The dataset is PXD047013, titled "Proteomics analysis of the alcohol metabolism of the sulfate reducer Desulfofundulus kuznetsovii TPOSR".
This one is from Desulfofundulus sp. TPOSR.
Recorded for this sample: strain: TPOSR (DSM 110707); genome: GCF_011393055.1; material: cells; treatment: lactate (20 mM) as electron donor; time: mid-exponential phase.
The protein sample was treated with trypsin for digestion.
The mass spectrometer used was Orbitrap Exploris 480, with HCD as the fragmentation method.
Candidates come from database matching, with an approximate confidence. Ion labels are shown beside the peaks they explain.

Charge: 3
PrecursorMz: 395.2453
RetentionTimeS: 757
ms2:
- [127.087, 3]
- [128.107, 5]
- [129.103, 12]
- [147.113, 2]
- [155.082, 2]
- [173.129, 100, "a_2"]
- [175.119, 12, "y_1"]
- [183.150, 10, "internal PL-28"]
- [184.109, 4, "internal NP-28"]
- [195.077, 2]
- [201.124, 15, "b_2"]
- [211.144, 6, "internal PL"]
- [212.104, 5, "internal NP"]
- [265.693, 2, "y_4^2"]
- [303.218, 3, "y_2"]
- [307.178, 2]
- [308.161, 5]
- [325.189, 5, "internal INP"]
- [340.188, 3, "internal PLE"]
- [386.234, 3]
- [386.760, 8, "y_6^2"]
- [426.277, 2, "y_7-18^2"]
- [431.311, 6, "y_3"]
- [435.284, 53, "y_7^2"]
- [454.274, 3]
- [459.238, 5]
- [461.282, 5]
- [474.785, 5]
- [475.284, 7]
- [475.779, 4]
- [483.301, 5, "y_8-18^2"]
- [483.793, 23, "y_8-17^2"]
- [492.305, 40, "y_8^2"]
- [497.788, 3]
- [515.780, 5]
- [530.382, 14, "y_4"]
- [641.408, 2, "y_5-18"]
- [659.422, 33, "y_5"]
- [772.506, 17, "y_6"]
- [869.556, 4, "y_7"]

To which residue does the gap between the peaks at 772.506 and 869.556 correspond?
Difference 97.050, in line with proline (P) (residue mass 97.053).

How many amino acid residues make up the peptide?
10 residues.

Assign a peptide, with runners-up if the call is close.
1. SINPLEVKKR (99%)

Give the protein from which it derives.
NADPH-dependent 2,4-dienoyl-CoA reductase, sulfur reductase (SAMN02745219_03268, A0A1M6LXL7, Desulfofundulus thermosubterraneus), residues 465 to 474.

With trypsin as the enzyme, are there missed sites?
2, namely after K8 and K9.

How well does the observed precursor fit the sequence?
Calculation gives m/z 395.2434, hence an error of +4.7 ppm.